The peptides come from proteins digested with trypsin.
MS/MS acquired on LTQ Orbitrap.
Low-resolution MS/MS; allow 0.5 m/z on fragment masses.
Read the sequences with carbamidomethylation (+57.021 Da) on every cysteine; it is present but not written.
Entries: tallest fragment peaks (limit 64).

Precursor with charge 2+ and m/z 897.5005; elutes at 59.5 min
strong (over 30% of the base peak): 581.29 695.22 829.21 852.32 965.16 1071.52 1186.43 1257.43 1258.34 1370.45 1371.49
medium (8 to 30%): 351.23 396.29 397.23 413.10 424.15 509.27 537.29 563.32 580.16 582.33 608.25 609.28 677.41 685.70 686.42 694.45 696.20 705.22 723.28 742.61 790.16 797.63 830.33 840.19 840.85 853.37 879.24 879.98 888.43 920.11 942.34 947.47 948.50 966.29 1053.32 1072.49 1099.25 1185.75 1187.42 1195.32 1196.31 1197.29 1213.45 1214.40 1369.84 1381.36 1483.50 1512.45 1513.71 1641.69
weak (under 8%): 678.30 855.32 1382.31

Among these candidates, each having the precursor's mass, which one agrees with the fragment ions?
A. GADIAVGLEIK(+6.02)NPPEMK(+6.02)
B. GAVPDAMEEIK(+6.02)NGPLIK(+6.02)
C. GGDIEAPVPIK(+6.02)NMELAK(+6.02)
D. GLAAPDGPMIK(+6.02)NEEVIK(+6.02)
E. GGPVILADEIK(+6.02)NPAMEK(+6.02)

The answer is E, GGPVILADEIK(+6.02)NPAMEK(+6.02). b and y ions that find a matching peak: 6 for A, 2 for B, 3 for C, 2 for D and 24 for E.

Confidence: almost certain, 99%
Ions assigned:
  695.22 y6
  1257.43 y11
  1186.43 y10
  829.21 y7
  581.29 y5
  965.16 b10
  1370.45 y12
  1071.52 y9
  1371.49 y12 M+1
  1258.34 y11 M+1
  852.32 b9
  1213.45 b12
  942.34 y8
  1187.42 y10 M+1
  1072.49 y9 M+1
  696.20 y6 M+1
  966.29 b10 M+1
  888.43 precursor-H2O²⁺
  830.33 y7 M+1
  537.29 b6
  853.37 b9 M+1
  947.47 b10-H2O
  1512.45 b15
  723.28 b8
  424.15 b5
  1214.40 b12 M+1
  608.25 b7
  509.27 a6
  1483.50 y13
  948.50 b10-H2O M+1
  840.19 y15²⁺
  685.70 y12²⁺
  413.10 y3
  1053.32 y9-H2O
  1641.69 b16
  705.22 b8-H2O
  580.16 a7
  582.33 y5 M+1